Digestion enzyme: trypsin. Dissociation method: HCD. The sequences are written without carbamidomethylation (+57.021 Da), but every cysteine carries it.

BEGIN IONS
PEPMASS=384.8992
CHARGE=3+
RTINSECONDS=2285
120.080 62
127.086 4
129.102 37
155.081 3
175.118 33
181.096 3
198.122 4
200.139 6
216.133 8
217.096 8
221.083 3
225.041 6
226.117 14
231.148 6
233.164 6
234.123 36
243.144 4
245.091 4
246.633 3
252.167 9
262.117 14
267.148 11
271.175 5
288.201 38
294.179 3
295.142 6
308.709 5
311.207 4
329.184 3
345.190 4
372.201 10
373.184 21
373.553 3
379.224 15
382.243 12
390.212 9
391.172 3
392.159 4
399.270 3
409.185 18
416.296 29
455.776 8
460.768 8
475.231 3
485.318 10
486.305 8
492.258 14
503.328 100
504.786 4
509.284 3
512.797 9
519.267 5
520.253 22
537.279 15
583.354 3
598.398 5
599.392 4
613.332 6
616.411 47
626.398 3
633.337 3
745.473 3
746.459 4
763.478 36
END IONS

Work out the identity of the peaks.
175.118,y1+ +R
288.201,y2+ +I
416.296,y3+ +K
503.328,y4+ +S
252.167,y4++
616.411,y5+ +L
308.709,y5++
763.478,y6+ +F
382.243,y6++
455.776,y7++ +F
512.797,y8++ +N
243.144,b2+ +KN
390.212,b3+ +F
537.279,b4+ +F
271.175,y2-NH3+
399.270,y3-NH3+
200.139,y3-NH3++
485.318,y4-H2O+
486.305,y4-NH3+
598.398,y5-H2O+
745.473,y6-H2O+
746.459,y6-NH3+
226.117,b2-NH3+
372.201,b3-H2O+
373.184,b3-NH3+
519.267,b4-H2O+
520.253,b4-NH3+
633.337,b5-NH3+
509.284,a4+
379.224,precursor-NH3+++
198.122,internal SK-H2O
216.133,internal SK
234.123,internal NF-CO
262.117,internal NF
267.148,internal FF-CO
295.142,internal FF
409.185,internal NFF
120.080,Imm-F

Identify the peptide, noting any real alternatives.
{"KNFFLSKIR": "99%"}

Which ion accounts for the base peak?
m/z 503.328: y4+, the last 4 residues (SKIR), charge 1+.

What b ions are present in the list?
b2, b3 and b4.

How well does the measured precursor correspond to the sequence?
Taking 384.9011 as the calculated m/z, the error equals -5.0 ppm.